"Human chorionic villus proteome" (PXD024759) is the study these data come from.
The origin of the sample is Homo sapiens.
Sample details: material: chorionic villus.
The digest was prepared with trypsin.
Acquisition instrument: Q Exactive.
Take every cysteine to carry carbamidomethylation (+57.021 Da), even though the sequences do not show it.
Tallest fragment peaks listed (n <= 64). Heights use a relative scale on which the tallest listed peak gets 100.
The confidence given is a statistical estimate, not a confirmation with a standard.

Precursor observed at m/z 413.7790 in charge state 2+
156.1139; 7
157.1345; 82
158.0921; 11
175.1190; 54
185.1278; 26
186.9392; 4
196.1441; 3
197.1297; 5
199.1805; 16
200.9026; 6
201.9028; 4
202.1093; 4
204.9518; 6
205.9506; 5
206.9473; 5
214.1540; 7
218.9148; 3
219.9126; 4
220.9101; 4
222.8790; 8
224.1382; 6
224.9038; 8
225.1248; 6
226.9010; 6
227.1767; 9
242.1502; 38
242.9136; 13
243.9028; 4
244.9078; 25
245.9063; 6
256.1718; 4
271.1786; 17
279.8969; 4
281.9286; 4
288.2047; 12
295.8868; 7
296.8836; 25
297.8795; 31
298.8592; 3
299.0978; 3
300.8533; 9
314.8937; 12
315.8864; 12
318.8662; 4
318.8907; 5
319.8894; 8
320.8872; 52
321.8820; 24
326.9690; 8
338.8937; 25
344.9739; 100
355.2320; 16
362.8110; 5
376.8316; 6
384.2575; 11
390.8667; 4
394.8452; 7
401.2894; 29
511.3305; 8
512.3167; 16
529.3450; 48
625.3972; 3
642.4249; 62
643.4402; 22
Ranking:
  ALLQLLR | 0.85
  other | 0.15
Molecular formula: C38H71N11O9
Explained intensity: 39%
Observed mass: 825.543 Da
Fragment annotation: 157.1345 -> a_2 | 158.0921 -> y_1-NH3 | 175.1190 -> y_1 | 185.1278 -> b_2 | 271.1786 -> y_2-NH3 | 288.2047 -> y_2 | 355.2320 -> LLQ internal | 384.2575 -> y_3-NH3 | 401.2894 -> y_3 | 512.3167 -> y_4-NH3 | 529.3450 -> y_4 | 625.3972 -> y_5-NH3 | 642.4249 -> y_5